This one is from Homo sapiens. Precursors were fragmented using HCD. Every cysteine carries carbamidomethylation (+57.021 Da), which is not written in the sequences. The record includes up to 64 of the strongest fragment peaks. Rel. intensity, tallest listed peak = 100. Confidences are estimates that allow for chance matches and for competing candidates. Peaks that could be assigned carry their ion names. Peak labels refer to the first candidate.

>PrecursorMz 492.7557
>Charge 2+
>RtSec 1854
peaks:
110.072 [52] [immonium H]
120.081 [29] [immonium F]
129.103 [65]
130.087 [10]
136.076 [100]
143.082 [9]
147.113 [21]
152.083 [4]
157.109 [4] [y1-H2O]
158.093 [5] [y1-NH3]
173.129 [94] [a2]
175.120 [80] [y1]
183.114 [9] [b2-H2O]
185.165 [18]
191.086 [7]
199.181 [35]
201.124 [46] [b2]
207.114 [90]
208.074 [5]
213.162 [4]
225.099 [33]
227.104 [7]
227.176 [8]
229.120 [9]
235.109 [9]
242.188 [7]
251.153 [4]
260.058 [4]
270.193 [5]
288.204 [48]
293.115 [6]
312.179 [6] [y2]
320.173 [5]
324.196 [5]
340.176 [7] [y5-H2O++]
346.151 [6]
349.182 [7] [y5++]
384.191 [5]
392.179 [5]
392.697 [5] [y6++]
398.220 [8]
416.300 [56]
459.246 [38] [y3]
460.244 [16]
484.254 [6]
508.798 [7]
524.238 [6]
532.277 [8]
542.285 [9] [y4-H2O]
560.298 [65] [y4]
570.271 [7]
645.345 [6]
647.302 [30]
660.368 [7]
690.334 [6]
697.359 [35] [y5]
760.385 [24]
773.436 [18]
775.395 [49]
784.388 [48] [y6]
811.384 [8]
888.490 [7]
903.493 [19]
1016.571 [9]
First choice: SLSHTFHR (99%)
Modifications: none
Formula: C43H65N15O12
Calculated mass: 983.4937 Da
Explained intensity: 39%
Source protein: FERM domain-containing protein 1 (FRMD1, Q8N878)
Protein positions: 502-509
Taxon: Homo sapiens
Precursor neutral mass: 983.497 Da